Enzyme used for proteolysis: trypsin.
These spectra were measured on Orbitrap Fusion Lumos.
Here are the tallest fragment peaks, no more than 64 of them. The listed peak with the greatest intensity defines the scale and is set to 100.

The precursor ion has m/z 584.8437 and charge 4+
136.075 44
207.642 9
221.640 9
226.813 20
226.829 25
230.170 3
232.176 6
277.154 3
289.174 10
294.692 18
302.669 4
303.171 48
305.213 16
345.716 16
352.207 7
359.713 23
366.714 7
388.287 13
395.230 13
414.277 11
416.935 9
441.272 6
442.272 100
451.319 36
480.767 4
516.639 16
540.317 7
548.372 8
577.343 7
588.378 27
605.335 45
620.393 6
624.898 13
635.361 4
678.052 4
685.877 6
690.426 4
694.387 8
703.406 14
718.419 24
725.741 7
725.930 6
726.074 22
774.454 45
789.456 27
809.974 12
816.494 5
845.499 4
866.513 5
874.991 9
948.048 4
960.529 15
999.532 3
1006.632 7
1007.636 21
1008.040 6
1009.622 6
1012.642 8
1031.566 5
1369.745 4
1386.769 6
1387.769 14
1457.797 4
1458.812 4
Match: (tmtpro)-HYLAPSDK(tmtpro)LDHK(tmtpro) 99%
PTMs: a TMTpro tag on the N-terminus, a TMTpro tag on K8 and a TMTpro tag on K12
Explained intensity: 70%
Ion assignments: y1 (451.32); y2 (588.38); y2^2 (294.69); y3 (703.41); y3^2 (352.21); y4 (816.49); y5^2 (624.90); y5^3 (416.94); y7^2 (725.93); y8^2 (774.45); y8^3 (516.64); y9^2 (809.97); y9^3 (540.32); y10^2 (866.51); y11^2 (948.05); b1 (442.27); b1^2 (221.64); b2 (605.34); b2^2 (303.17); b3 (718.42); b3^2 (359.71); b4 (789.46); b4^2 (395.23); b10^2 (874.99); a1 (414.28); a2 (577.34); a3 (690.43); internal YL (277.15); internal PSDK(tmtpro)L (845.50); internal PSDK(tmtpro)LD (960.53); Imm-Y (136.08); cleaved tag (305.21)